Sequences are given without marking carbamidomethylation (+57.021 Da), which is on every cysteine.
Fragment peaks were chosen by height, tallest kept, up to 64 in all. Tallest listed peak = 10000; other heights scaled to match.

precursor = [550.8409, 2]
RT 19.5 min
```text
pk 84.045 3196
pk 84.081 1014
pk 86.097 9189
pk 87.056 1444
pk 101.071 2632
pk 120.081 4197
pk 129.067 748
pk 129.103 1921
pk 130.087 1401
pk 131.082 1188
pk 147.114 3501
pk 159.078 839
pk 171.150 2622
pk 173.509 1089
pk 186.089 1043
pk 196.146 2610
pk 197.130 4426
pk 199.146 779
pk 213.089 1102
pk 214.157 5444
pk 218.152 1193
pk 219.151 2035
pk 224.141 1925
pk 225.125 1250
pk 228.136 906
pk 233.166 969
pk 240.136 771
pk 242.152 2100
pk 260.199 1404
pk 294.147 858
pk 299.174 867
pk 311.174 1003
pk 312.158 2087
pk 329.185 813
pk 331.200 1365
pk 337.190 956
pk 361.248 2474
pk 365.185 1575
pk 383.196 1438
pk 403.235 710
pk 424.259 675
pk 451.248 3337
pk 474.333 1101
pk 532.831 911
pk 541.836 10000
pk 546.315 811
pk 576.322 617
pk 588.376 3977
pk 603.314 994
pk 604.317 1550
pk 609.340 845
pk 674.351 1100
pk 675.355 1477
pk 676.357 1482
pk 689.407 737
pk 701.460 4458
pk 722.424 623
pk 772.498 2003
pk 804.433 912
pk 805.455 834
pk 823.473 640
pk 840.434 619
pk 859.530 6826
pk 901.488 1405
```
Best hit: QLSALNITIK
Probability: 0.99
Lower-ranked matches: none
Modified residues: none
Chemical formula: C49H89N13O15
Calculated monoisotopic mass: 1099.6601 Da
Mass error: +6.5 ppm
Bonds covered: 8 of 9
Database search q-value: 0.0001
Source protein: Asparagine--tRNA ligase, cytoplasmic (DED81, P38707)
Taxon: Saccharomyces cerevisiae
Labelled peaks:
84.045 Imm-Q-NH3
84.081 Imm-K-NH3
86.097 Imm-L/I
87.056 Imm-N
101.071 a1
129.103 y1-H2O
130.087 y1-NH3
131.082 internal SA-CO
147.114 y1
159.078 internal SA
214.157 a2
224.141 b2-H2O
225.125 b2-NH3
228.136 internal LN
242.152 b2
260.199 y2
299.174 internal ALN
311.174 b3-H2O
312.158 b3-NH3
329.185 b3
361.248 y3
383.196 b4-NH3
474.333 y4
541.836 precursor-H2O²⁺
588.376 y5
609.340 b6-H2O
701.460 y6
722.424 b7-H2O
772.498 y7
823.473 b8-H2O
859.530 y8

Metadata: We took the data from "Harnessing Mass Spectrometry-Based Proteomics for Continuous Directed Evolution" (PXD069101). This one is from Saccharomyces cerevisiae. Yeast OrthoRep populations carrying the Arabidopsis methionine synthases AtMS1 or AtMS2 were continuously evolved under rising selenomethionine in methionine-free medium. Label-free untargeted proteomics compared evolved with unevolved (starter) populations of each enzyme to assess target enzyme abundance and host methionine metabolic adaptation. Sample details: method: nano C18 LC, Orbitrap Fusion DDA, label-free. The enzyme used for digestion was trypsin. Precursor fragmentation: HCD.